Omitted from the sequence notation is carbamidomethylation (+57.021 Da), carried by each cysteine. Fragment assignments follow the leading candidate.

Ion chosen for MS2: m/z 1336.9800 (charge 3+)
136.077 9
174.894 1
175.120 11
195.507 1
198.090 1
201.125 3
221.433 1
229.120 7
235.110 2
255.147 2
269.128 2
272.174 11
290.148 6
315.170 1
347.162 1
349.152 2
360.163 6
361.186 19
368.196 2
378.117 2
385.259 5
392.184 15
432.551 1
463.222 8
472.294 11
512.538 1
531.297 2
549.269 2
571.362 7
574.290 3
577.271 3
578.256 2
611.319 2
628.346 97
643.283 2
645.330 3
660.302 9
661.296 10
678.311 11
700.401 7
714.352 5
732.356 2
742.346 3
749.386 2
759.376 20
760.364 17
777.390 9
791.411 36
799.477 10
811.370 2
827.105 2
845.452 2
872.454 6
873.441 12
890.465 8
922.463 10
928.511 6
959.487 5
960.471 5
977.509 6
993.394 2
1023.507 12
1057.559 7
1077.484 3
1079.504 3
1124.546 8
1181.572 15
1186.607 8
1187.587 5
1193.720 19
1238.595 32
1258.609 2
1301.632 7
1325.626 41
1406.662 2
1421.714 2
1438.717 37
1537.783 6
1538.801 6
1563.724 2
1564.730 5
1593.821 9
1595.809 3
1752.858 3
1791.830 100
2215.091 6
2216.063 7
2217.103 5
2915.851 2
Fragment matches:
175.120  y1 +R
290.148  y2 +D
361.186  y3 +A
531.297  y5 +GI
628.346  y6 +P
791.411  y7 +Y
1023.507  y9 +TM
1124.546  y10 +T
1181.572  y11 +G
1238.595  y12 +G
1325.626  y13 +S
1438.717  y14 +L
1537.783  y15 +V
611.319  y6-NH3
201.125  SI internal
229.120  DI internal
235.110  YA internal
315.170  NSI internal
349.152  YAN internal
392.184  DLY internal
463.222  DLYA internal
136.077  imm Y
Candidate sequences:
  (carb)-TYNSIMKCDIDIRKDLYANNVLSGGTTMYPGIADR, 0.90
Modifications: carbamylation on the N-terminus
Calculated mass: 4007.9180 Da
Matched intensity: 45%
Backbone bonds with an ion: 13 of 34

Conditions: The material is from Homo sapiens. Fragmentation by HCD.